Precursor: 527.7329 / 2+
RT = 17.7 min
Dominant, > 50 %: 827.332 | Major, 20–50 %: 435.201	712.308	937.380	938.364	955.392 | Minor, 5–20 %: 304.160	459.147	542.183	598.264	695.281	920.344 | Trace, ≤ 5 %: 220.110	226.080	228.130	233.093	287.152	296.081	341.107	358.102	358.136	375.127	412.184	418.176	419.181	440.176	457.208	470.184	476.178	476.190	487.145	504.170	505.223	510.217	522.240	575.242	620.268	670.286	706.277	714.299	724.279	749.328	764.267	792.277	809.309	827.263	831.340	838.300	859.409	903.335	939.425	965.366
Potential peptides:
- VQDNYMER, probability 0.99
Modifications: none
Formula: C43H67N13O16S
Monoisotopic mass: 1053.4549 Da
Bond coverage: 6 of 7
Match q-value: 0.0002
Neutral mass: 1053.451 Da
Specificity: one end was not made by the enzyme
Order taken from the database: E7-R8
Annotated peaks: y2 (304.160), y3 (435.201), y4 (598.264), y5 (712.308), y6 (827.332), y7 (955.392), b2 (228.130), b4 (457.208), b5 (620.268), y3-NH3 (418.176), y5-NH3 (695.281), y7-H2O (937.380), y7-NH3 (938.364), b4-NH3 (440.176), internal-QDN (358.136)

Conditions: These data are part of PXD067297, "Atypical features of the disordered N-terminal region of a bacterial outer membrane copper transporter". In terms of species, the sample is from Caulobacter vibrioides NA1000. The sample: strain: NA1000; medium: PYE. The protein sample was treated with trypsin for digestion. The instrument was timsTOF Pro.